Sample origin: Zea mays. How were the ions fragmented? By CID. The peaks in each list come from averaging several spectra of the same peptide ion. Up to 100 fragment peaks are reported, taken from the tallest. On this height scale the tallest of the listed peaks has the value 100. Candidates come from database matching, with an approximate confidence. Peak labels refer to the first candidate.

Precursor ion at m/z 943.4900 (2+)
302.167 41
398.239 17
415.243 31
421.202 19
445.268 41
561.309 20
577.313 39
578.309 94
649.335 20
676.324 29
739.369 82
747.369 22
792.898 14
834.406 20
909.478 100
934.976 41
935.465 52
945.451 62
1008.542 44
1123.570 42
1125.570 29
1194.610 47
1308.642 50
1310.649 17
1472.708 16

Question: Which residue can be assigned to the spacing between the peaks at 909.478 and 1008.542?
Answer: Spacing 99.064 -> valine (V), residue mass 99.068.

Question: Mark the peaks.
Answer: y4 = 445.268; y6 = 739.369; y8 = 909.478; y9 = 1008.542; y10 = 1123.570; y11 = 1194.610; y12 = 1308.642; y14++ = 792.898; b3 = 302.167; b4 = 415.243; b5 = 578.309; b12 = 1310.649; y15-H2O++ = 834.406; parent-NH3++ = 934.976; parent-NH3++ isotope = 935.465

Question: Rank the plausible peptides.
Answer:
1. LSTLYNADVGLYMLANK (prob. 0.99)

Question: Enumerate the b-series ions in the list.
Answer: b3, b4, b5 and b12.